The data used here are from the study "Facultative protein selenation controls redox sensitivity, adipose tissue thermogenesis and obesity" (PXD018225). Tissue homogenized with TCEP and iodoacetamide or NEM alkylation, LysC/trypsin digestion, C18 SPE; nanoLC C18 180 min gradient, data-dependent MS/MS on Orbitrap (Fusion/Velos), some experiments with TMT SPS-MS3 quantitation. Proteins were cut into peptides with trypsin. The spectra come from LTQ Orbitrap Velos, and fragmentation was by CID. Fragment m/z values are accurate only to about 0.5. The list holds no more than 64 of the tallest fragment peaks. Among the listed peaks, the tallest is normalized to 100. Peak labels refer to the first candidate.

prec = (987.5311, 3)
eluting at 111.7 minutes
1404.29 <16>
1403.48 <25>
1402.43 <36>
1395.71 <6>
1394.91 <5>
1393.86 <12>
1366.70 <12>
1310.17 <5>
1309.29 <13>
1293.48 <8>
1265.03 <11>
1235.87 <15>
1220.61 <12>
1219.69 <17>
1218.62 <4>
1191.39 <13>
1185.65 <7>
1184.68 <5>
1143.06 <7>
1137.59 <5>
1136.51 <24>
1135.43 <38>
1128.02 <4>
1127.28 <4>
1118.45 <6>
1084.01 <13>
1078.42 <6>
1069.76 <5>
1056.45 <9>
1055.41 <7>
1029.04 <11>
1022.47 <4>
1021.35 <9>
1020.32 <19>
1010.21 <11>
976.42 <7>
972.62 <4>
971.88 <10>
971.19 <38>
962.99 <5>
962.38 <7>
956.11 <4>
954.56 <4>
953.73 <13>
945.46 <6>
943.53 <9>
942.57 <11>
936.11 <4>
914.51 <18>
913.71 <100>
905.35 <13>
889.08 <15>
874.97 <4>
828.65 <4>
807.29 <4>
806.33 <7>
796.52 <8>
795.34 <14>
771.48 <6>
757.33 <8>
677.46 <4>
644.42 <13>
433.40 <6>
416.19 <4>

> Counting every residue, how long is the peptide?
It has 20 residues.

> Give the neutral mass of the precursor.
2959.571 Da, where the mass equals 3 times (m/z − 1.00728).

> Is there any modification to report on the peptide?
Yes - a TMT 6/10/11-plex tag on the N-terminus, a TMT 6/10/11-plex tag on K12 and a TMT 6/10/11-plex tag on K20.

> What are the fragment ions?
y2	433.40
y5	795.34
y6	942.57
y7	1055.41
y8	1184.68
y9++	771.48
y12++	913.71
y13++	971.19
y14++	1029.04
y18++	1235.87
y19++	1309.29
b5	806.33
b6	905.35
b7	1020.32
b8	1135.43
b12++	889.08
b13++	953.73
b14++	1010.21
b15++	1084.01
b16++	1127.28
b17++	1191.39
b18++	1265.03
y2-NH3	416.19
y5 isotope	796.52
b5 isotope	807.29
b7 isotope	1021.35
b8 isotope	1136.51

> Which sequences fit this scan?
- [+229.1629]-NFGEEVDDGNLK[+229.1629]ELFSQFGK[+229.1629] [0.99]

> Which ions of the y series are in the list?
y2, y5, y6, y7, y8, y9, y12, y13, y14, y18 and y19.

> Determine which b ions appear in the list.
b5, b6, b7, b8, b12, b13, b14, b15, b16, b17 and b18.